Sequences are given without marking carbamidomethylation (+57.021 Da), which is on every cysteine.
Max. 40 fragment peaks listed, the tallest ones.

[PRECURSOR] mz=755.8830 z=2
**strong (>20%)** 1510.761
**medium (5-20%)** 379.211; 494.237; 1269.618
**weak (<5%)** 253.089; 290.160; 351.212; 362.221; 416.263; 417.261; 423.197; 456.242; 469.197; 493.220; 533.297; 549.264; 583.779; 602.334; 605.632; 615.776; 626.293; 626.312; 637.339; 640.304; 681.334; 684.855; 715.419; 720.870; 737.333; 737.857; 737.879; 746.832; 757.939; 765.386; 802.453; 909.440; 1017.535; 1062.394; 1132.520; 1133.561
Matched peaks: y4 = 416.263 | y6 +AD = 602.334 | y7 +L = 715.419 | y8 +S = 802.453 | y10 +SQ = 1017.535 | y12 +HD = 1269.618 | y13 2+ +V = 684.855 | b4 = 379.211 | b5 +D = 494.237 | b9 = 909.440 | b12 2+ +ADA = 583.779 | y12-H2O 2+ = 626.312 | precursor = 1510.761
Peptide: AAVHDSQSLADAVAR
Conf.: almost certain
Other possibilities: none
Modified residues: none
Chemical formula: C62H103N21O23
Monoisotopic mass: 1509.7536 Da
Precursor mass error: -1.4 ppm
Intensity explained: 77%
Bond coverage: 9 of 14
From protein: N5-carboxyaminoimidazole ribonucleotide synthase (purK, A0A0H3CBG8)
Position in protein: 127-141
Precursor neutral mass: 1509.751 Da
Termini: one end was not made by the enzyme

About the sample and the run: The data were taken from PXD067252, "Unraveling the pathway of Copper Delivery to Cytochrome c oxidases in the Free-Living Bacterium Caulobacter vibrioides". Taxonomy: Caulobacter vibrioides NA1000. The proteins were cleaved with trypsin. Analysis was carried out on timsTOF Pro.